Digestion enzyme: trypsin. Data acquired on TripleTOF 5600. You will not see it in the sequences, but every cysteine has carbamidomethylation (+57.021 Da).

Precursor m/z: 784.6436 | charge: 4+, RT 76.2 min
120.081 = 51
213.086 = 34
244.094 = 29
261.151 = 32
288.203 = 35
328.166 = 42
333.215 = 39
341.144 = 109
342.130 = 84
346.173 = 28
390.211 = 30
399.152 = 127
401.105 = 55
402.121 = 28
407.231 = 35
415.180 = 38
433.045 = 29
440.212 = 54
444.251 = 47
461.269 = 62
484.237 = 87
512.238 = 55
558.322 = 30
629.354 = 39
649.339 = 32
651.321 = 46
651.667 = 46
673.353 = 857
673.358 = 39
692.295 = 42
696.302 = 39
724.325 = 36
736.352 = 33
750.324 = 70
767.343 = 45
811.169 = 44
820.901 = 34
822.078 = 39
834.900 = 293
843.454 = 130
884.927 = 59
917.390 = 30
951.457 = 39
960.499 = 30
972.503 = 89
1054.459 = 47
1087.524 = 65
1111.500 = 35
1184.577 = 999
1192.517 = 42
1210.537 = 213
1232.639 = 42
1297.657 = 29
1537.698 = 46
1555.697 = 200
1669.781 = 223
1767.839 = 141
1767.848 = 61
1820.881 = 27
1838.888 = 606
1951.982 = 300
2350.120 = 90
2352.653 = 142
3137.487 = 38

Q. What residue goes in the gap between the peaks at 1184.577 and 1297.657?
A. It works out to 113.080, which fits leucine or isoleucine (L/I) (residue mass 113.084).

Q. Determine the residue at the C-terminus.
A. Lysine, written K.

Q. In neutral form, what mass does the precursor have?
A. Evaluating 4 × (m/z − 1.00728) gives 3134.545 Da.

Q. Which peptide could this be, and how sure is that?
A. EAQQGEHHHGVPTFLVALPDEGIPDQVSK - 0.99

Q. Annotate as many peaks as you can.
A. imm(F) (120.081), internal PD (213.086), internal DQ (244.094), internal PTF-H2O (328.166), y3 (333.215), internal PDQ (341.144), internal PDE (342.130), internal PTF (346.173), internal PDEG (399.152), internal DEGI (415.180), internal PDQV (440.212), y4-NH3 (444.251), y4 (461.269), internal PDEGI (512.238), y12++ (649.339), b18+++ (651.321), y6 (673.353), b13-NH3++ (696.302), b15++ (834.900), y8 (843.454), b8 (917.390), y9 (972.503), b9 (1054.459), y10 (1087.524), y11 (1184.577), b11-H2O (1192.517), b11 (1210.537), y12 (1297.657), b14-H2O (1537.698), b14 (1555.697), b16 (1767.848), b17-H2O (1820.881), b17 (1838.888), b18 (1951.982), b22 (2350.120)

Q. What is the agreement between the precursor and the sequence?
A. Error +1.0 ppm vs. calculated m/z 784.6428.